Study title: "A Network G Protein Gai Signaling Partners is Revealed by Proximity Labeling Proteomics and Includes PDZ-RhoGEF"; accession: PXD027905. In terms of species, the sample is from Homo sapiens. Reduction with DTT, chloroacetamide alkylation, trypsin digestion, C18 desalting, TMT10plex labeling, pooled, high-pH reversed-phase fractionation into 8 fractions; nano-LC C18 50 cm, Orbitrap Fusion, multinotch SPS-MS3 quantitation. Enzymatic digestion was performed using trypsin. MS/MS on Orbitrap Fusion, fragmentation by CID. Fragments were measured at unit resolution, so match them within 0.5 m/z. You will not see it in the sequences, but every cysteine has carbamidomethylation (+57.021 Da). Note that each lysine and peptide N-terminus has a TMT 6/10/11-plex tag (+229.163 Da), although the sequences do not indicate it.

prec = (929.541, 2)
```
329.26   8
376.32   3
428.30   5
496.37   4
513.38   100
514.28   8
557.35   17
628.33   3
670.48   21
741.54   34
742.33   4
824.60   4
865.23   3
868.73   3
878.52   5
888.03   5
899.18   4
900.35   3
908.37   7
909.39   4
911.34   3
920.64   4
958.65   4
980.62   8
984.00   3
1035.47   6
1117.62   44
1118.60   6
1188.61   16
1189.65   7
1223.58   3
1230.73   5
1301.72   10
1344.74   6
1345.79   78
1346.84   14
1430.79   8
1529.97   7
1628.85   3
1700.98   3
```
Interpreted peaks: 513.38 y(4) | 628.33 y(5) +D | 878.52 y(7) +HL | 1117.62 y(10) +PAA | 1188.61 y(11) +A | 1301.72 y(12) +I | 1430.79 y(13) +E | 1529.97 y(14) +V | 329.26 b(1) +V | 428.30 b(2) +V | 557.35 b(3) +E | 670.48 b(4) +I | 980.62 b(8) | 1230.73 b(10) +HL | 1345.79 b(11) +D | 496.37 y(4)-NH3 | 741.54 b(5) or y(6) | 920.64 prec-H2O(2+) | 514.28 y(4) iso1 | 1118.60 y(10) iso1 | 1189.65 y(11) iso1 | 1346.84 b(11) iso1
First choice: VVEIAPAAHLDPQLR
Assignment confidence: near certain
Formula: C81[13C]4H141N22[15N]O23
Theoretical neutral mass: 1857.0675 Da
Protein: Pyruvate carboxylase, mitochondrial (PC, P11498)
Precursor neutral mass: 1857.067 Da